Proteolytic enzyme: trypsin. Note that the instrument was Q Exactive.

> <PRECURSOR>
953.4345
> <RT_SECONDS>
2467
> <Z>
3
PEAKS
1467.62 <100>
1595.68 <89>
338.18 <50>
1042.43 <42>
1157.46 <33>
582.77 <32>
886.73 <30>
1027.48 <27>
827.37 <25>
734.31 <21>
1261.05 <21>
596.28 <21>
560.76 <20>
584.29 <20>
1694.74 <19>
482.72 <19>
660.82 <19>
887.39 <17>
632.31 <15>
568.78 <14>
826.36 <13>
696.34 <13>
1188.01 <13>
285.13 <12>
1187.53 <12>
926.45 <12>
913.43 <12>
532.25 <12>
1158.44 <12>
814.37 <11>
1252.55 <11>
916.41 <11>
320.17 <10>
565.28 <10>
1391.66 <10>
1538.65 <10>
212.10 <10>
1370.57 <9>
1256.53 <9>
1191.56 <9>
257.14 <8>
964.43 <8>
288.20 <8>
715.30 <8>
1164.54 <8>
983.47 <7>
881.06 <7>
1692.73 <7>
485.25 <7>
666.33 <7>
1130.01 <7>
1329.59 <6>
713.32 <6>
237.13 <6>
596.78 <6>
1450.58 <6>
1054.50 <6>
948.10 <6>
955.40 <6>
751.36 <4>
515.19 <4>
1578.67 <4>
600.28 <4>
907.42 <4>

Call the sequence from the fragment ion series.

Precursor (3+) at m/z 953.4345: neutral mass 2857.282 Da.

The y ladder begins at 19.018 (water plus a proton) and is read from the C-terminus:
y? 565.28: +546.26 = an open gap
y? 666.33: +101.05 = T
y? 826.36: +160.03 = C(+57.02)
y? 955.40: +129.04 = E
y? 1042.43: +87.03 = S
y? 1157.46: +115.03 = D
y? 1256.53: +99.07 = V
y? 1370.57: +114.04 = N
y? 1467.62: +97.05 = P
y? 1538.65: +71.03 = A
y? 1595.68: +57.03 = G
y? 1694.74: +99.06 = V
Whole peptide (MH+) minus the last y ion: 1163.55 = an open gap

b series, reading in from the N-terminus, initial value a proton (1.007):
b? 338.18: +337.17 = an open gap
b? 485.25: +147.07 = F
b? 600.28: +115.03 = D
b? 715.30: +115.02 = D
b? 814.37: +99.07 = V
b? 913.43: +99.06 = V
b? 1027.48: +114.05 = N
b? 1164.54: +137.06 = H
b? 1391.66: +227.12 = a gap (could be A + R, or L/I + N, or Q + V, in either order)

Result: <gap 337.17>FDDVVNHVGAPNVDSEC[+57.0215]T<gap 546.26>, incomplete where a mass is shown.

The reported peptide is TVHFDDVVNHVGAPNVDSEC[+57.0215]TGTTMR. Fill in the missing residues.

Gap 337.17 -> TVH (337.175)
Gap 546.26 -> GTTMR (546.258)
Whole peptide: calculated 2857.276 Da, measured 2857.282.

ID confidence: almost certain
Annotation: 212.10 -> internal PN; 237.13 -> internal VH; 257.14 -> internal HF-CO; 285.13 -> internal HF; 320.17 -> b3-H2O; 338.18 -> b3; 485.25 -> b4; 515.19 -> internal HFDD; 565.28 -> y5; 582.77 -> b10++; 600.28 -> b5; 632.31 -> b11++; 660.82 -> b12++; 666.33 -> y6; 696.34 -> b13++; 715.30 -> b6; 734.31 -> y13++; 814.37 -> b7; 826.36 -> y7; 886.73 -> y24+++; 913.43 -> b8; 916.41 -> y17++; 955.40 -> y8; 964.43 -> y18-H2O++; 1027.48 -> b9; 1042.43 -> y9; 1130.01 -> y21++; 1157.46 -> y10; 1164.54 -> b10; 1187.53 -> y22++; 1252.55 -> y23-NH3++; 1256.53 -> y11; 1261.05 -> y23++; 1329.59 -> y24++; 1370.57 -> y12; 1391.66 -> b13; 1450.58 -> y13-NH3; 1467.62 -> y13; 1538.65 -> y14; 1578.67 -> y15-NH3; 1595.68 -> y15; 1694.74 -> y16